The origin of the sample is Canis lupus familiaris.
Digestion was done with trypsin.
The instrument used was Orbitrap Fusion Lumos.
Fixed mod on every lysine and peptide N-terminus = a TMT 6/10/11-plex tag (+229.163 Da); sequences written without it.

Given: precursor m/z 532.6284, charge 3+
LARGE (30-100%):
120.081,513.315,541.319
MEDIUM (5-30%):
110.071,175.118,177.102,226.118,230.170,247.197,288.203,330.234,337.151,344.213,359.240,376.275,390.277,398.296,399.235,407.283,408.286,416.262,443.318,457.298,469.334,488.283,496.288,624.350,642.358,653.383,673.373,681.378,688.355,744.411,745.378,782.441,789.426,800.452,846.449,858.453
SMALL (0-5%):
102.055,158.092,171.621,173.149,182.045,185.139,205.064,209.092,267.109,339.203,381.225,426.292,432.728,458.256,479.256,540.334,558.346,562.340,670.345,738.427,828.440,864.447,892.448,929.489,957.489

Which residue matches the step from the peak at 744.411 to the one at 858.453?
Between the peaks lies a gap of 114.042, matching asparagine (N), for which the residue mass is 114.043.

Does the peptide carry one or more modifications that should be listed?
Nope.

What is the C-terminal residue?
R = arginine.

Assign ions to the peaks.
175.118,y1
359.240,y3
488.283,y4
738.427,y6
344.213,b1
457.298,b2
558.346,b3
673.373,b4
744.411,b5
858.453,b6
158.092,y1-NH3
540.334,b3-H2O
541.319,b3-NH3
102.055,imm(E)
110.071,imm(H)
230.170,intact tag

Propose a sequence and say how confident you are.
NLTDANIHELAR [secure, 99%]

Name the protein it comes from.
vesicle-fusing ATPase (VPS4A, A0A8C0N9D2), residues 341 to 352.